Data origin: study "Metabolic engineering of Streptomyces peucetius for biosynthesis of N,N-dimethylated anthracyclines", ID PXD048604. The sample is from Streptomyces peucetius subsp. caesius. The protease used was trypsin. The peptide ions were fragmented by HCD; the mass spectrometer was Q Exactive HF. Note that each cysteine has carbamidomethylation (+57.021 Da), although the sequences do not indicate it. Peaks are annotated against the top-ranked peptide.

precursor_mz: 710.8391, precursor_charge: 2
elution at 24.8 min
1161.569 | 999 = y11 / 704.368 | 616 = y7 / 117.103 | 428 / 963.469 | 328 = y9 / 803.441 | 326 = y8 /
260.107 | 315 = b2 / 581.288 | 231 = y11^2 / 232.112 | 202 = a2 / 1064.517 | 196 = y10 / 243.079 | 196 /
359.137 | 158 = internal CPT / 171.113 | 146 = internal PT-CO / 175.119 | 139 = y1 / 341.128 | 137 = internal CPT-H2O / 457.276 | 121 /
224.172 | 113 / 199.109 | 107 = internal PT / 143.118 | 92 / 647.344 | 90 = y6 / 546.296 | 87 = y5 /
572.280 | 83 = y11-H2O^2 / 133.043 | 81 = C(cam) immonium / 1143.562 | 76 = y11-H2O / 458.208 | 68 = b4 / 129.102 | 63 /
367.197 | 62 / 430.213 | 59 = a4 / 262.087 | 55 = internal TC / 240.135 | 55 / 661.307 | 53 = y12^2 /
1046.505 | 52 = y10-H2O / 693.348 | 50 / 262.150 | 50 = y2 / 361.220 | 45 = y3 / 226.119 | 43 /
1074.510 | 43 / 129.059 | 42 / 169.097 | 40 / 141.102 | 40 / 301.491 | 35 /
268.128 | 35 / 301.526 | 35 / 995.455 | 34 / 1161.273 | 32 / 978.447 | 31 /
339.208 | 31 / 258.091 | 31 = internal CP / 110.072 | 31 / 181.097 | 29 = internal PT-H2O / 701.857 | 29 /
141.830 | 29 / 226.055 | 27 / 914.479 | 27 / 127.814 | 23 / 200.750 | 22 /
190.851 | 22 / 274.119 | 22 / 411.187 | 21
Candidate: VCPTCVGTGQVSR
P(correct): 0.99
PTMs: only the fixed ones | Elemental formula: C56H97N19O20S2 | Error: +2.7 ppm | Intensity explained: 72% | Bonds covered: 11 of 12 | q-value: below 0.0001 | From protein: Chaperone protein DnaJ (dnaJ, A0ABY6IC53) | Residues: 189-201